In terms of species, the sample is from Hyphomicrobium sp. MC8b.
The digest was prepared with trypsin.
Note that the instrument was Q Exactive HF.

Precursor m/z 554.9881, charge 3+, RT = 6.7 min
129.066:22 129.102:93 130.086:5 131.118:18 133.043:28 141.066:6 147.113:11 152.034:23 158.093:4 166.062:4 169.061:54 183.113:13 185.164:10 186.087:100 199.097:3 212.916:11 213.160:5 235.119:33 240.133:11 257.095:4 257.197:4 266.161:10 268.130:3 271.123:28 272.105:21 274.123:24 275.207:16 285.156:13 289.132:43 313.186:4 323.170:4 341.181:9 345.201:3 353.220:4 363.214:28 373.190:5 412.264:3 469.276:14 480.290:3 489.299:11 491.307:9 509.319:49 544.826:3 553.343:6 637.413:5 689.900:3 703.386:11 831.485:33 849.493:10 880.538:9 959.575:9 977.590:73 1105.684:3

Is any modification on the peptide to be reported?
Yes. What should be reported: carbamidomethylation on C5.

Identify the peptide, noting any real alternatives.
GQVLC[Carbamidomethyl]KPGSVKPHKK (99%)

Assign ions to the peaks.
129.102 = y(1)-H2O; 130.086 = y(1)-NH3; 133.043 = imm. C(cam); 147.113 = y(1); 158.093 = a(2); 169.061 = b(2)-NH3; 185.164 = int. VL-CO; 186.087 = b(2); 213.160 = int. VL; 235.119 = int. PH; 257.197 = y(2)-H2O; 266.161 = int. HK; 268.130 = b(3)-NH3; 274.123 = int. LC[Carbamidomethyl]; 275.207 = y(2); 285.156 = b(3); 289.132 = int. C[Carbamidomethyl]K; 341.181 = int. PGSV; 363.214 = int. KPH; 373.190 = int. VLC[Carbamidomethyl]; 412.264 = y(3); 469.276 = int. PGSVK; 480.290 = y(9)-H2O²⁺; 489.299 = y(9)²⁺; 491.307 = y(4)-H2O; 509.319 = y(4); 544.826 = y(10)-NH3²⁺; 553.343 = y(10)²⁺; 637.413 = y(5); 689.900 = y(12)²⁺; 880.538 = y(8); 959.575 = y(9)-H2O; 977.590 = y(9); 1105.684 = y(10)

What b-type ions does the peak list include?
b2 and b3.